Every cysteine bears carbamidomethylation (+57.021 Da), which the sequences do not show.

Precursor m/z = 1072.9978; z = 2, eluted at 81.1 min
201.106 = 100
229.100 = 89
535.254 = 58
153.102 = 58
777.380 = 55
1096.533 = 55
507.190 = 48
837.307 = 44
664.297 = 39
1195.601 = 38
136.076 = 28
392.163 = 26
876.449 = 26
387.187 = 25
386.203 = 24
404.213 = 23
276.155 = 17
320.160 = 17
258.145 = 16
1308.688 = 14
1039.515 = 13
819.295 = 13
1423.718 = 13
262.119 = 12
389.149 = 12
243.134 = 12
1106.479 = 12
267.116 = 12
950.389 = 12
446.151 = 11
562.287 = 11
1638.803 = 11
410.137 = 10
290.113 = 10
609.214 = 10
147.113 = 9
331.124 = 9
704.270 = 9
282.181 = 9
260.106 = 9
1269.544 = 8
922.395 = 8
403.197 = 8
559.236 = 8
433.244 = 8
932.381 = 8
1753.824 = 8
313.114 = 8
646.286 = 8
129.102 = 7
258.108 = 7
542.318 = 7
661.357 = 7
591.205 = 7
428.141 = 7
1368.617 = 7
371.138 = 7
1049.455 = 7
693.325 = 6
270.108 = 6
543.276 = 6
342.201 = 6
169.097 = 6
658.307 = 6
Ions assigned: {"147.113": "y1 +K", "276.155": "y2 +E", "404.213": "y3 +Q", "535.254": "y4 +M", "664.297": "y5 +E", "777.380": "y6 +L", "876.449": "y7 +V", "1039.515": "y8 +Y", "1096.533": "y9 +G", "1195.601": "y10 +V", "1308.688": "y11 +I", "1423.718": "y12 +D", "1638.803": "y15 +GGT", "1753.824": "y16 +D", "229.100": "b2 +PM", "392.163": "b3 +Y", "507.190": "b4 +D", "837.307": "b8", "950.389": "b9 +I", "1049.455": "b10 +V", "1106.479": "b11 +G", "1269.544": "b12 +Y", "1368.617": "b13 +V", "129.102": "y1-18", "258.145": "y2-18", "386.203": "y3-18", "387.187": "y3-17", "646.286": "y5-18", "704.270": "b7-18", "819.295": "b8-18", "932.381": "b9-18", "201.106": "a2", "922.395": "a9", "243.134": "internal LE", "258.108": "internal QE", "260.106": "internal MQ", "320.160": "internal VGY", "331.124": "internal DGGT", "342.201": "internal VLE", "371.138": "internal EMQ-18", "389.149": "internal EMQ", "410.137": "internal MYD", "433.244": "internal IVGY", "136.076": "immonium Y"}
Possible peptides:
* PMYDGGTDIVGYVLEMQEK	99%
Modified residues: none
Precursor mass error: +0.2 ppm
Bonds covered: 15 of 18
Organism: Homo sapiens
Residues whose order the peaks leave open: P1-M2, G5-T7

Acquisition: Origin (species): Homo sapiens. Sample details: clinical group: histologically normal; time: adult; material: heart; extract: SDS-PAGE gel protein fractionation; method: gel fractionation, LTQ Orbitrap Elite; fraction: 02. The digest was prepared with trypsin. The spectra were recorded with HCD fragmentation.